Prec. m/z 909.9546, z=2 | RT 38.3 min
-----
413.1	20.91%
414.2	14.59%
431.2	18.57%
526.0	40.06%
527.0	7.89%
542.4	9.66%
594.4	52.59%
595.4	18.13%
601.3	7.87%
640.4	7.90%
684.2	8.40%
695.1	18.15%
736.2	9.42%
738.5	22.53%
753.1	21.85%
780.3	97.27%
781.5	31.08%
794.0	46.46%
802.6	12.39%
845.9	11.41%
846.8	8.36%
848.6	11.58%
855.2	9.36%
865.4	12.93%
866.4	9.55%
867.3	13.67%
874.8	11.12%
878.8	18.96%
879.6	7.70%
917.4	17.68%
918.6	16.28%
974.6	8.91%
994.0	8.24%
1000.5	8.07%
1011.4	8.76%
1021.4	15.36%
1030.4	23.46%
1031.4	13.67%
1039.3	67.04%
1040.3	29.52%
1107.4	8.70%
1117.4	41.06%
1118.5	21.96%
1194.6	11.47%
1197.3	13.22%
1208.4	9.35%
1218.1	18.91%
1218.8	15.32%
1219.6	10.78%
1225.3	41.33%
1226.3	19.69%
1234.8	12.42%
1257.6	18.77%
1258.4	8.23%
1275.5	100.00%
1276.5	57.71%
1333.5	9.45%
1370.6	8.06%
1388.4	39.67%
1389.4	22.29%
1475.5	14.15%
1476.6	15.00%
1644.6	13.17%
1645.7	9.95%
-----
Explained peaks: 594.4 [y4] | 780.3 [y5] | 917.4 [y6] | 1030.4 [y7] | 1117.4 [y8] | 1275.5 [y10] | 1475.5 [y12] | 738.5 [y12++] | 802.6 [y13++] | 845.9 [y14++] | 601.3 [b6] | 1039.3 [b10] | 1225.3 [b11] | 1644.6 [b14] | 1257.6 [y10-H2O] | 526.0 [b5-H2O] | 684.2 [b7-H2O] | 1021.4 [b10-H2O] | 1208.4 [b11-NH3] | 413.1 [b4-H2O or y3-H2O] | 431.2 [y3 or b4] | 1370.6 [b12-H2O or y11-H2O] | 1388.4 [y11 or b12] | 595.4 [y4 isotope] | 781.5 [y5 isotope] | 1031.4 [y7 isotope] | 1040.3 [b10 isotope] | 1118.5 [y8 isotope] | 1226.3 [b11 isotope] | 1258.4 [y10-H2O isotope] | 1276.5 [y10 isotope] | 1476.6 [y12 isotope] | 1645.7 [b14 isotope]
What it could be:
1) [+57.0215]-ASQSIGTSIHWYQQR, moderate, 75%
Measured neutral mass: 1817.895 Da

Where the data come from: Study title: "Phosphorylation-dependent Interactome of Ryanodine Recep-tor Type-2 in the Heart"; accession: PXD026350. Sample source (organism): Mus musculus. The study maps proteins that bind the cardiac ryanodine receptor RyR2 in mouse ventricles and asks how phosphorylation at serine 2814 changes these interactions. Wild-type ventricular lysates were pulled down with anti-RyR2 antibody, IgG isotype control or beads only. Parallel anti-RyR2 pull-downs were done from wild-type, S2814A (non-phosphorylatable) and S2814D (phosphomimetic) knock-in mice. Recorded for this sample: material: heart ventricle lysate. Enzymatic digestion was performed using trypsin. Note that the data were acquired on LTQ Orbitrap Discovery with CID fragmentation. Low-resolution MS/MS; allow 0.5 m/z on fragment masses.